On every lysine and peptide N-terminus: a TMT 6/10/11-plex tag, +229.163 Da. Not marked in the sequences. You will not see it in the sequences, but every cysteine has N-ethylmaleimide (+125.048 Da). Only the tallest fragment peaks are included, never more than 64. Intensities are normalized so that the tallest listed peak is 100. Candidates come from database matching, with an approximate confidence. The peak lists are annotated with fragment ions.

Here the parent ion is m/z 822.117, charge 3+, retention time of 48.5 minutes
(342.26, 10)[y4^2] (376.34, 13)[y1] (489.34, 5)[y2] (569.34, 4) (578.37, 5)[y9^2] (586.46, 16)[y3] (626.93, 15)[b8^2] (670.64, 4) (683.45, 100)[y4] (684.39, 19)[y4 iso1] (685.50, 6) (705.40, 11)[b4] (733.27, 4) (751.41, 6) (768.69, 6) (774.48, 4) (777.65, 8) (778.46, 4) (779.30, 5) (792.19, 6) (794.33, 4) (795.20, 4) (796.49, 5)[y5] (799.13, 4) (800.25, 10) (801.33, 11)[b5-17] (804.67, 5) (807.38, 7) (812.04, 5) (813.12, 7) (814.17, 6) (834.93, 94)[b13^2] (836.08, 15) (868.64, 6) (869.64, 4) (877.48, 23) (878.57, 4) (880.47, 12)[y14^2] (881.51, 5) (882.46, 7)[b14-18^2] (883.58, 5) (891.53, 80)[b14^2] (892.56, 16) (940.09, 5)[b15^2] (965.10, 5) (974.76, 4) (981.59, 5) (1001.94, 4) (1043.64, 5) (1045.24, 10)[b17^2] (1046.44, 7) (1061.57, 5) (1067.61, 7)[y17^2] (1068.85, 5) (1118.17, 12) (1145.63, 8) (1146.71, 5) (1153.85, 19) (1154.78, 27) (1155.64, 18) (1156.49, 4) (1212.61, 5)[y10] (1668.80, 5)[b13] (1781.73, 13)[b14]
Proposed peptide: TMNEIYRN[+0.9840]GSSANIPPLK (0.98)
Molecular formula: C102[13C]8H180N26[15N]2O33S
Backbone bonds with an ion: 9 of 17
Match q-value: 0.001
Protein's organism: Mus musculus
Stretches of unproven order: M2-E4, I5-N8, S10-N13

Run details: Material from Mus musculus was analysed. Enzyme: trypsin. Fragmentation: CID; instrument: LTQ Orbitrap Velos. Fragment tolerance: 0.5 m/z.